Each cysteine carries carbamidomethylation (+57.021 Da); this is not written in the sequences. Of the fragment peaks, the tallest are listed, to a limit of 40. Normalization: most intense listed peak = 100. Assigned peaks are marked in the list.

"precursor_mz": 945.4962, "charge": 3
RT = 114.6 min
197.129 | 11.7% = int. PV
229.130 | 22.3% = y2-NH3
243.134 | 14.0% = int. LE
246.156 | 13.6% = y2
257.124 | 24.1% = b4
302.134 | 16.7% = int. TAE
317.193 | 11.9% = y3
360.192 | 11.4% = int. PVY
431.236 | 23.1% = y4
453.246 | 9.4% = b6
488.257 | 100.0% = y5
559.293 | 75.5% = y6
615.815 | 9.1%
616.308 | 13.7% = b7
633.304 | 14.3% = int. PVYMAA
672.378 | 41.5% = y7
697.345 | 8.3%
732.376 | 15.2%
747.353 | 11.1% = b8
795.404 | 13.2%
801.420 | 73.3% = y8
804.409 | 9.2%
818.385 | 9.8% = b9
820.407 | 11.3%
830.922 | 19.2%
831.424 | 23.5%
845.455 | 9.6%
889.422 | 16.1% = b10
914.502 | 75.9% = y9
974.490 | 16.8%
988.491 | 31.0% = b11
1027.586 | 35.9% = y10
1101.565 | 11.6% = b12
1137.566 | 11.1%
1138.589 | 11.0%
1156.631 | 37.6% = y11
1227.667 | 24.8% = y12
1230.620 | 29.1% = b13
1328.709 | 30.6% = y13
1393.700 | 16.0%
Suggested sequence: GAGAPVYMAAVLEYLTAEILELAGNAAR 0.99
Mods: none | Elemental formula: C127H204N32O39S | Monoisotopic mass: 2833.4684 Da | Cleavages seen: 21 of 27

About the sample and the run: This sample is of Homo sapiens origin. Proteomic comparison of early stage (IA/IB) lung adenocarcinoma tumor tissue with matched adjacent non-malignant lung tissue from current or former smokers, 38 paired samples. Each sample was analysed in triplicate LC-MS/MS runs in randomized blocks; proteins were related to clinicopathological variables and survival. Recorded for this sample: material: lung tissue; clinical group: lung adenocarcinoma tumor; method: nanoLC-MS/MS, Q Exactive Plus, data-dependent, label-free. Fragmentation was carried out by HCD.